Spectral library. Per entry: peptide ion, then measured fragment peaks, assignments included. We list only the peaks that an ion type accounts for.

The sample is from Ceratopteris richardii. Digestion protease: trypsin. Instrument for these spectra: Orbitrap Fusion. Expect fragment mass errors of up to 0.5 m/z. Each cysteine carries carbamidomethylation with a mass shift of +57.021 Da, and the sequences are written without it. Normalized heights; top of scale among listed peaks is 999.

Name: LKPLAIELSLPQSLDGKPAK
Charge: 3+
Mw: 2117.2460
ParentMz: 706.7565
ions:
- mz: 242.24
  intensity: 38
  label: "b2"
- mz: 520.87
  intensity: 46
  label: "y10++"
- mz: 626.55
  intensity: 282
  label: "y18+++"
- mz: 677.77
  intensity: 26
  label: "y13++"
- mz: 742.10
  intensity: 32
  label: "y14++"
- mz: 834.06
  intensity: 46
  label: "y16++"
- mz: 930.22
  intensity: 27
  label: "y18-H2O++"
- mz: 939.02
  intensity: 999
  label: "y18++"
- mz: 1040.52
  intensity: 54
  label: "y10"
- mz: 1041.58
  intensity: 23
  label: "y10 iso1"
Confidence: almost certain

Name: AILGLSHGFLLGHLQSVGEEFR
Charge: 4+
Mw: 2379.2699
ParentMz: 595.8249
ions:
- mz: 451.23
  intensity: 22
  label: "y3"
- mz: 637.28
  intensity: 33
  label: "y5"
- mz: 695.31
  intensity: 217
  label: "y19+++"
- mz: 733.07
  intensity: 999
  label: "y20+++"
- mz: 742.89
  intensity: 20
  label: "y13++"
- mz: 872.71
  intensity: 25
  label: "b17++"
Confidence: almost certain